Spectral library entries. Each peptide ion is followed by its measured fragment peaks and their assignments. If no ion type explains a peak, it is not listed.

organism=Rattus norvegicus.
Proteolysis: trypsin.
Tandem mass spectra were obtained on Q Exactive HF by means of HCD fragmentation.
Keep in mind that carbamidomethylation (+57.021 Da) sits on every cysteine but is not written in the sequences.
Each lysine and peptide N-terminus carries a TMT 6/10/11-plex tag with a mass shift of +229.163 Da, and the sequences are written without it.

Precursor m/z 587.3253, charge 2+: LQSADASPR
(112.09,13.67) immonium R-NH3
(158.09,16.08) y1-NH3
(175.12,52.61) y1
(230.17,100.00) tag ion
(255.15,35.50) y2-NH3
(272.17,8.98) y2
(315.26,14.49) a1
(343.25,27.34) b1
(430.24,91.70) y4
(703.34,11.52) y7
(744.41,72.24) b5
(815.44,11.87) b6
(831.40,12.04) y8
(902.48,19.45) b7
Confidence: 99%

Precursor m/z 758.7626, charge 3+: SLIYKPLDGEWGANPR
(136.08,12.32) immonium Y
(159.09,8.31) immonium W
(175.12,14.71) y1
(230.17,77.56) tag ion
(255.15,29.46) y2-NH3
(272.17,19.79) y2
(317.20,17.74) b1
(369.19,8.11) y3-NH3
(402.29,7.23) a2
(430.29,22.64) b2
(514.28,8.72) y5
(532.35,66.67) b5^2+
(543.37,25.99) b3
(637.43,12.34) b7^2+
(694.93,100.00) b8^2+
(700.36,25.60) y6
(706.43,12.69) b4
(723.45,8.05) b9^2+
(752.75,13.11) prec-H2O^3+
(784.93,9.70) y12^2+
(787.96,27.81) b10^2+
(866.45,14.27) y13^2+
(886.42,86.00) y8
(909.51,17.73) b12^2+
(923.00,8.70) y14^2+
(923.50,11.64) y14^2+ M+1
(945.04,7.43) b13^2+
(979.54,8.47) y15^2+
(1001.45,10.10) y9
(1002.05,17.78) b14^2+
(1050.57,9.51) b15^2+
(1211.58,50.07) y11
Confidence: 99%

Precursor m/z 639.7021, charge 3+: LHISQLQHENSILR
(101.07,12.02) immonium Q
(102.06,5.50) immonium E
(110.07,100.00) immonium H
(158.09,5.98) y1-NH3
(175.12,29.72) y1
(230.17,42.98) tag ion
(315.26,10.09) a1
(343.25,13.95) b1
(395.74,10.99) b5-H2O^2+
(404.75,10.49) b5^2+
(434.73,15.59) y7^2+
(480.32,11.50) b2
(602.36,9.96) y5
(731.41,12.58) y6
(808.48,5.36) b5
(868.46,17.16) y7
(996.53,6.30) y8
Confidence: 99%

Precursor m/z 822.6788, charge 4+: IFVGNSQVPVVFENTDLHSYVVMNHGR
(101.07,18.54) immonium Q
(110.07,13.71) immonium H
(120.08,82.57) immonium F
(169.13,65.20) internal VP-CO
(172.07,16.86) internal GN
(175.12,10.98) y1
(197.13,76.46) internal VP
(198.09,19.25) internal SQ-H2O
(216.10,32.70) internal SQ
(230.17,22.26) tag ion
(232.14,11.96) y2
(296.20,38.94) internal VPV
(343.25,16.26) b1
(369.20,12.20) y3
(483.24,14.06) y4
(490.32,35.41) b2
(589.39,72.05) b3
(614.28,24.20) y5
(646.41,48.36) b4
(713.35,28.12) y6
(760.46,58.54) b5
(812.42,18.22) y7
(847.49,26.21) b6
(886.41,14.86) y15^2+
(947.55,12.60) a7
(957.54,12.08) b7-H2O
(959.95,39.06) y16^2+
(975.55,100.00) b7
(1009.48,40.90) y17^2+
(1062.52,42.88) y9
(1074.62,50.47) b8
(1099.04,21.23) y19-NH3^2+
(1107.55,82.13) y19^2+
(1199.58,29.86) y10
(1312.66,14.30) y11
Confidence: 99%

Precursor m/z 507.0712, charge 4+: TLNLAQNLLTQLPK
(101.07,9.37) immonium Q
(230.17,26.35) tag ion
(237.17,20.93) y2^2+
(356.19,5.16) internal QNL
(376.28,100.00) y1
(444.30,5.10) b2
(473.33,88.52) y2
(558.35,28.07) b3
(586.42,5.48) y3
(671.43,23.26) b4
(742.46,12.99) b5
(870.53,4.56) b6
(984.57,9.71) b7
Confidence: 90%